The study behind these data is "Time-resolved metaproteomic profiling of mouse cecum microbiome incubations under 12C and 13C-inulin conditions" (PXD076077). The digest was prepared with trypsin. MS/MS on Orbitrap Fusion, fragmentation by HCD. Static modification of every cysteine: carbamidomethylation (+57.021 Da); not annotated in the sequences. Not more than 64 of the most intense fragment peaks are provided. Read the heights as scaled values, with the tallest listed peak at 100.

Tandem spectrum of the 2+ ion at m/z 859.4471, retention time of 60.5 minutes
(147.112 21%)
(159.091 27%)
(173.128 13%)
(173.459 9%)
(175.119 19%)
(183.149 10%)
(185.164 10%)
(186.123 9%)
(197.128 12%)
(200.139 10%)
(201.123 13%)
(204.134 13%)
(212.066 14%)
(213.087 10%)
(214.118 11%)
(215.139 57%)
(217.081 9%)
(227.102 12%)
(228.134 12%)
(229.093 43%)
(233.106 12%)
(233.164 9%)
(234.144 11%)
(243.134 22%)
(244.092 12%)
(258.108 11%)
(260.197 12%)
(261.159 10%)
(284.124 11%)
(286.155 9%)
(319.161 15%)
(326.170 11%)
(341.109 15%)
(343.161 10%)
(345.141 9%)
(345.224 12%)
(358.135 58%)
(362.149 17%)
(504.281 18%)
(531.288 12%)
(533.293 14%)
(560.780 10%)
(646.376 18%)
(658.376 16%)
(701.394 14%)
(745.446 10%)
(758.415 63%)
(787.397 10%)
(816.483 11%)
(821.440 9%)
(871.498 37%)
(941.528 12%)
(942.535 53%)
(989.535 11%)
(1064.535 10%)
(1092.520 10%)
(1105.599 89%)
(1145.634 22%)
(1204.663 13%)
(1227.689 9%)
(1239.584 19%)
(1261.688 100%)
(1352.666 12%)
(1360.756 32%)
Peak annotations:
175.119,y1
212.066,b2-NH3
215.139,int EI-CO
228.134,int IGG
229.093,b2
243.134,int EI
244.092,int NE
341.109,b3-NH3
343.161,int NEV
345.224,y3
358.135,b3
531.288,y5
701.394,y7
758.415,y8
871.498,y9
942.535,y10
1105.599,y11
1204.663,y12
1261.688,y13
1360.756,y14
Best candidate: NNEVGVYAIGGLGEIGR
ID confidence: high
Could also be: none
PTMs: none | Calculated monoisotopic mass: 1716.8795 Da | Precursor error: +0.1 ppm | Matched intensity: 56% | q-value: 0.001 | Precursor neutral mass: 1716.880 Da | Stretches of unproven order: G11-L12, G13-E14, I15-G16